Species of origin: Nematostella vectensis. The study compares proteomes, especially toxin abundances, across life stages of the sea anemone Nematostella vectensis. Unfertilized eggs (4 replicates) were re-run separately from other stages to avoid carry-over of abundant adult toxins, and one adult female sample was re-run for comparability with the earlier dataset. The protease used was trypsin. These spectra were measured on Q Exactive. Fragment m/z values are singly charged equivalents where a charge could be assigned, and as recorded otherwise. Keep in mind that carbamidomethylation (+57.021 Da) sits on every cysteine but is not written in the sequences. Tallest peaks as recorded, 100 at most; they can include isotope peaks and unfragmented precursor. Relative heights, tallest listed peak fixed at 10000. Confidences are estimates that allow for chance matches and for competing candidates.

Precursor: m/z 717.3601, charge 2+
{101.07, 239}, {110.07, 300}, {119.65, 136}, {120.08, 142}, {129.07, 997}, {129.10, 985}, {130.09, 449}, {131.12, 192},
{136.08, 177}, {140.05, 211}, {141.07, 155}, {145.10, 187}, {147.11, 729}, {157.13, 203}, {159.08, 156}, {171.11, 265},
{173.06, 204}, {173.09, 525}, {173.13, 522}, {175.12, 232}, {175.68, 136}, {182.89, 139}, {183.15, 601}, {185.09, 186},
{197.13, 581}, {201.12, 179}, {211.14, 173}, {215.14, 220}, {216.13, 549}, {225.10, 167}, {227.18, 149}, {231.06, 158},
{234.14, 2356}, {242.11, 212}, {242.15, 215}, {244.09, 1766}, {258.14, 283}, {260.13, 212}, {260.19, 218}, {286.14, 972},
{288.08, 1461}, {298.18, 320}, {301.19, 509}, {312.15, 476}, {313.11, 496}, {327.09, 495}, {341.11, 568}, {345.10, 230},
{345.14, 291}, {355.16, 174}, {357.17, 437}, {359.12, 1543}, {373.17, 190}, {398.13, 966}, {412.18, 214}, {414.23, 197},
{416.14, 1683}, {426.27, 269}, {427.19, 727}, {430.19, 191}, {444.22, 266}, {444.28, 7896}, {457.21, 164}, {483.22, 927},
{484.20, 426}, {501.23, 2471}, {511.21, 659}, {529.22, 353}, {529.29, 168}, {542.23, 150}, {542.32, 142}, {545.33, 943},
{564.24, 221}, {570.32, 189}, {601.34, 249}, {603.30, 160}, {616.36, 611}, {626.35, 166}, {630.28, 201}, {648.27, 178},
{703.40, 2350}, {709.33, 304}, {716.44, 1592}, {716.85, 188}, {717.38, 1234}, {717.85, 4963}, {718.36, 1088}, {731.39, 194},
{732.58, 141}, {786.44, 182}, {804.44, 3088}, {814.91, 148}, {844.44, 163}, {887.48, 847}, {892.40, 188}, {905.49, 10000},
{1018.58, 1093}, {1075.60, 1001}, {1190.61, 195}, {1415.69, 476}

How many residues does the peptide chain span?
15 residues in total.

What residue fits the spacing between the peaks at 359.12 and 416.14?
The difference is 57.02, which corresponds to glycine (G), residue mass 57.02.

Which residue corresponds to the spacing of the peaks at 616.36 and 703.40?
The separation is 87.04, consistent with serine (S) at residue mass 87.03.

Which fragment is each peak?
y1 +K 147.11, y2 +S 234.14, y4 +PI 444.28, y5 +T 545.33, y6 +A 616.36, y7 +S 703.40, y8 +T 804.44, y9 +T 905.49, y10 +I 1018.58, y11 +G 1075.60, b2 +AG 129.07, b3 +D 244.09, b4 +D 359.12, b5 +G 416.14, b6 +I 529.22, b7 +T 630.28, y1-H2O 129.10, y1-NH3 130.09, y2-H2O 216.13, y4-H2O 426.27, y9-H2O 887.48, y11-H2O 2+ 529.29, b4-H2O 341.11, b5-H2O 398.13, b6-H2O 511.21, a2 101.07, a6 501.23, SA-H2O internal 141.07, AT-CO internal 145.10, SA internal 159.08, GI internal 171.11, GD internal 173.06, AT internal 173.09, IS-CO internal 173.13, PI-CO internal 183.15, IT-H2O internal 197.13, IS internal 201.12, PI internal 211.14, IT internal 215.14, DD internal 231.06, TSA-H2O internal 242.11, TSA internal 260.13, DGI internal 286.14, GDD internal 288.08, PIS internal 298.18, GDDG internal 345.10, SATP internal 357.17

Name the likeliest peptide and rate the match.
  AGDDGITTSATPISK	99%